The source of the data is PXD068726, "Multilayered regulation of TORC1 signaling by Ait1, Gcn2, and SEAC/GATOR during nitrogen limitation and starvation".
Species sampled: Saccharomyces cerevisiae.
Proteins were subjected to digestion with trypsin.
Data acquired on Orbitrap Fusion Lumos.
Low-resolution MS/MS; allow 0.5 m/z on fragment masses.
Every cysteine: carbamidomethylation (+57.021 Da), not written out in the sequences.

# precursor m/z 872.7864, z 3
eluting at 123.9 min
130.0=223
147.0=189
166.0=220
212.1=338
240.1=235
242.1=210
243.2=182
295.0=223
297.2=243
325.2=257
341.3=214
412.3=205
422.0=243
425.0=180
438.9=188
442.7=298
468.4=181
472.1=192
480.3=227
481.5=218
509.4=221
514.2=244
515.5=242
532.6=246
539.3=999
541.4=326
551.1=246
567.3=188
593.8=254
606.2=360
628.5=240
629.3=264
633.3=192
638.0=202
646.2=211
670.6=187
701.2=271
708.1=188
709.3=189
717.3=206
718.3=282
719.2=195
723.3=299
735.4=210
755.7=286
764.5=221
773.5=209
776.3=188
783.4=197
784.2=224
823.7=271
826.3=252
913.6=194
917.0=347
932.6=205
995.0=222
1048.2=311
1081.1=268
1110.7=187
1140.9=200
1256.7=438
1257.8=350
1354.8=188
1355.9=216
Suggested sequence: TGLGT(+79.97)PNQQVSVPNIVS(+79.97)PKPPVVK, probability 0.75; T(+79.97)GLGTPNQQVSVPNIVS(+79.97)PKPPVVK, probability 0.10
The doubt is over which residue is modified.
Source protein: COPII coat assembly protein SEC16 (SEC16, P48415) | Measured neutral mass: 2615.337 Da
Matched peaks (top candidate):
130.0=223 none
147.0=189 y1
166.0=220 none
212.1=338 none
240.1=235 none
242.1=210 none
243.2=182 none
295.0=223 none
297.2=243 none
325.2=257 none
341.3=214 none
412.3=205 b5-H3PO4
422.0=243 none
425.0=180 none
438.9=188 none
442.7=298 none
468.4=181 none
472.1=192 none
480.3=227 none
481.5=218 none
509.4=221 b6-H3PO4
514.2=244 none
515.5=242 none
532.6=246 none
539.3=999 y5
541.4=326 none
551.1=246 none
567.3=188 none
593.8=254 none
606.2=360 none
628.5=240 none
629.3=264 y12-H3PO4++ or y11++
633.3=192 none
638.0=202 none
646.2=211 none
670.6=187 none
701.2=271 none
708.1=188 none
709.3=189 none
717.3=206 none
718.3=282 none
719.2=195 none
723.3=299 none
735.4=210 none
755.7=286 none
764.5=221 y7
773.5=209 none
776.3=188 none
783.4=197 none
784.2=224 none
823.7=271 none
826.3=252 none
913.6=194 y8-H2O
917.0=347 none
932.6=205 y9-H3PO4
995.0=222 none
1048.2=311 none
1081.1=268 none
1110.7=187 none
1140.9=200 none
1256.7=438 none
1257.8=350 none
1354.8=188 y12
1355.9=216 y13-H3PO4